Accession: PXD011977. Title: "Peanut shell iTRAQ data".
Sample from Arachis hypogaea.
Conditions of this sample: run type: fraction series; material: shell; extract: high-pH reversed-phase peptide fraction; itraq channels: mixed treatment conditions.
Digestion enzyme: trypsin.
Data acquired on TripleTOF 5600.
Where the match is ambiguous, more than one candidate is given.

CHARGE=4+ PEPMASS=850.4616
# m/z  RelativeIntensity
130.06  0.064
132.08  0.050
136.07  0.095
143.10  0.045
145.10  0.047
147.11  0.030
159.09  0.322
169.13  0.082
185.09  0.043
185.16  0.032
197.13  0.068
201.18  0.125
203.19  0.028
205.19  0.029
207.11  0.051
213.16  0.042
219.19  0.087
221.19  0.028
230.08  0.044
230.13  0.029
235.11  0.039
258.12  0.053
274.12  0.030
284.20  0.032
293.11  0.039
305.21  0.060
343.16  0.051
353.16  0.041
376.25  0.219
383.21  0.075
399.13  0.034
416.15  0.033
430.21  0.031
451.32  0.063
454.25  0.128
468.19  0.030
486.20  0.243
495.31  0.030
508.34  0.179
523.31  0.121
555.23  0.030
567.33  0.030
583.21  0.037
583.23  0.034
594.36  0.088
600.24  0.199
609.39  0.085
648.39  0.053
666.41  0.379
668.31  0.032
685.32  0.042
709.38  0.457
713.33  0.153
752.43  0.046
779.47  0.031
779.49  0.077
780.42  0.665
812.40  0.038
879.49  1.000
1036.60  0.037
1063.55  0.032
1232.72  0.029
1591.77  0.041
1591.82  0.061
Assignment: (+304.21)-AFADAVPSWDNIVIAYEPVWAIGTGK(+304.21), 99%
Mass error: +0.0 ppm
Backbone bonds with an ion: 14 of 25
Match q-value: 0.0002
Protein match: Triosephosphate isomerase (Ahy_A06g028368, A0A445CR15)
Location: 211-236
Peak annotations:
* 136.07 = imm. Y
* 159.09 = imm. W
* 169.13 = int. VP-CO
* 185.09 = int. PS
* 185.16 = int. IV-CO
* 197.13 = int. VP
* 207.11 = int. AY-CO
* 213.16 = int. IV
* 230.08 = int. DN
* 230.13 = int. WA-CO
* 235.11 = int. AY
* 258.12 = int. WA
* 274.12 = int. SW
* 284.20 = int. VIA
* 293.11 = int. YE
* 305.21 = tag ion
* 376.25 = b1
* 383.21 = int. PVW
* 451.32 = y1
* 454.25 = int. PVWA
* 486.20 = int. PSWD
* 508.34 = y2
* 523.31 = b2
* 567.33 = int. PVWAI
* 594.36 = b3
* 600.24 = int. PSWDN
* 609.39 = y3
* 648.39 = y4-H2O
* 666.41 = y4
* 709.38 = b4
* 713.33 = int. PSWDNI
* 752.43 = a5
* 779.49 = y5
* 780.42 = b5
* 879.49 = b6
* 1036.60 = y7
* 1232.72 = y9
* 1591.82 = b12